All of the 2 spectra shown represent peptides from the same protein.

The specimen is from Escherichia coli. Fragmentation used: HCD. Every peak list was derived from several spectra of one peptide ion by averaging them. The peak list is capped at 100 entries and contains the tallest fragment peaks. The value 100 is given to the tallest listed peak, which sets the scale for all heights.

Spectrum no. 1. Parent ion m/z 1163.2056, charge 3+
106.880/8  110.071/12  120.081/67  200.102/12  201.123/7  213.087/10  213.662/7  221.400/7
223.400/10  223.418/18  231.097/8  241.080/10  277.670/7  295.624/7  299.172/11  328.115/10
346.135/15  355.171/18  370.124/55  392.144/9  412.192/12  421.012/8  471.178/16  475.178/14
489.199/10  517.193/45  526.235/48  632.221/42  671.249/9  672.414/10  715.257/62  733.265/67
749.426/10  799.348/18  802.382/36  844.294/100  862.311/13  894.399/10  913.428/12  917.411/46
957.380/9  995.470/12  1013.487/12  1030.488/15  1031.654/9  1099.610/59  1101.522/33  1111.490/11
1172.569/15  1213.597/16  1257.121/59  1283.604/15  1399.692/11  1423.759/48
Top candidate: E[Glu->pyro-Glu]EEFDTEIPDEEAEKITTVQAAIDYINGHQA (prob. 0.99)
Annotation: 110.071: immonium H | 120.081: immonium F | 200.102: y2-H2O | 201.123: TV internal | 213.087: a2 | 231.097: TE internal | 241.080: b2 | 299.172: VQA internal | 355.171: y3 | 370.124: b3 | 392.144: EFD internal | 412.192: y4 | 471.178: PDEE internal | 489.199: a4 | 517.193: b4 | 526.235: y5 | 632.221: b5 | 671.249: PDEEAE internal | 715.257: b6-H2O | 733.265: b6 | 802.382: y7 | 844.294: b7-H2O | 862.311: b7 | 917.411: y8 | 957.380: b8-H2O | 1030.488: y9 | 1101.522: y10 | 1172.569: y11 | 1257.121: y23++ | 1283.604: y12-NH3 | 1399.692: y13

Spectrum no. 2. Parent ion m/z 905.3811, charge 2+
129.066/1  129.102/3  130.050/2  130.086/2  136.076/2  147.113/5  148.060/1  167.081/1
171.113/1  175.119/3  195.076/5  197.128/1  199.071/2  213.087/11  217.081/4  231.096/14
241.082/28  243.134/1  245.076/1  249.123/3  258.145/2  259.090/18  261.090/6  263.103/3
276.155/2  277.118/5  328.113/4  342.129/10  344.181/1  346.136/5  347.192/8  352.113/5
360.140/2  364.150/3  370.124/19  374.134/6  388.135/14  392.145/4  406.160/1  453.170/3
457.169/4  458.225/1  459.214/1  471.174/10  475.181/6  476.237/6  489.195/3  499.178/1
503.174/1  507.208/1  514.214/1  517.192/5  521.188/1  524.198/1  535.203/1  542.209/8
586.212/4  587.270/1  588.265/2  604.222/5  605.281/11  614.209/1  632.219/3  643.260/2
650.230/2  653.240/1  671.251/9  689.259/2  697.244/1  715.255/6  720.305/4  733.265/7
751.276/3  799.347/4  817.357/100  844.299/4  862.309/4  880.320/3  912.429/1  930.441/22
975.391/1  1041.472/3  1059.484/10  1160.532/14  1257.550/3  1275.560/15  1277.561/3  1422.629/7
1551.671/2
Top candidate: EEEFDTEIPDEEAEK (prob. 0.99)
Annotation: 129.102: y1-H2O | 130.086: y1-NH3 | 147.113: y1 | 199.071: DT-H2O internal | 213.087: PD internal | 217.081: DT internal | 231.096: a2 | 241.082: b2-H2O | 243.134: EI internal | 245.076: DE internal | 249.123: EF-CO internal | 258.145: y2-H2O | 259.090: b2 | 263.103: FD internal | 276.155: y2 | 277.118: EF internal | 342.129: PDE internal | 344.181: TEI internal | 346.136: FDT-H2O internal | 347.192: y3 | 360.140: a3 | 364.150: FDT internal | 370.124: b3-H2O | 374.134: EFD-H2O internal | 388.135: b3 | 392.145: EFD internal | 406.160: EEF internal | 458.225: y4-H2O | 459.214: DTEI internal | 471.174: PDEE internal | 476.237: y4 | 507.208: a4 | 517.192: b4-H2O | 521.188: EEFD internal | 535.203: b4 | 542.209: PDEEA internal | 587.270: y5-H2O | 605.281: y5 | 632.219: b5-H2O | 650.230: b5 | 671.251: PDEEAE internal | 720.305: y6 | 733.265: b6-H2O | 751.276: b6 | 799.347: y7-H2O | 817.357: y7 | 862.309: b7-H2O | 880.320: b7 | 912.429: y8-H2O | 930.441: y8 | 975.391: b8-H2O | 1041.472: y9-H2O | 1059.484: y9 | 1160.532: y10 | 1257.550: y11-H2O | 1275.560: y11 | 1422.629: y12 | 1551.671: y13

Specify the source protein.
Acyl carrier protein (acpP, P0A6A8).

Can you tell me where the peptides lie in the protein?
EEEFDTEIPDEEAEK (48-62), EEEFDTEIPDEEAEKITTVQAAIDYINGHQA (48-78).

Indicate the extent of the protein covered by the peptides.
31 of 78 residues (40%).